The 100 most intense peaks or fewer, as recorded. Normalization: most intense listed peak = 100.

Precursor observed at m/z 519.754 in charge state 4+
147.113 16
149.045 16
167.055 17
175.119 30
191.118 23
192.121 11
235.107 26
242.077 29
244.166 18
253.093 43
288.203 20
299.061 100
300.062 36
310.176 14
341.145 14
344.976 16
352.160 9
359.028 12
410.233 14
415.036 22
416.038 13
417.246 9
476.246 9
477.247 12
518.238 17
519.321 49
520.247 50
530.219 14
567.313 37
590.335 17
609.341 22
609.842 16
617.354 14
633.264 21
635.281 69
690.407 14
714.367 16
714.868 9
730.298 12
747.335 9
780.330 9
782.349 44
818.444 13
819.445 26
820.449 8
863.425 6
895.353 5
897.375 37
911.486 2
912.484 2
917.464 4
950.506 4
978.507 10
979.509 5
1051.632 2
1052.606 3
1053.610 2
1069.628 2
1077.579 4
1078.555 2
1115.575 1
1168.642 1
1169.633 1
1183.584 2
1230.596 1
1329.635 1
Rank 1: DHVSLMDRYLVHGNEYK
Confidence: 90%
Not ruled out: none in contention
Monoisotopic mass: 2074.9895 Da; Cleavages seen: 6 of 16; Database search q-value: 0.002; Observed mass: 2074.987 Da
Fragment matches: b2 (253.093), y1 (147.113), y2 (310.176), b3 (352.160), b7-H2O (780.330), y6 (747.335), b10 (1230.596)

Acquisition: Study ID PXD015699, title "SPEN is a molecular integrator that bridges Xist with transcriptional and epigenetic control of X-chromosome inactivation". Source species: Mus musculus. Recorded for this sample: material: nuclear extract; extract: GFP-trap immunoprecipitate. Cleaved with trypsin. Spectra from Q Exactive HF-X, fragmentation method HCD.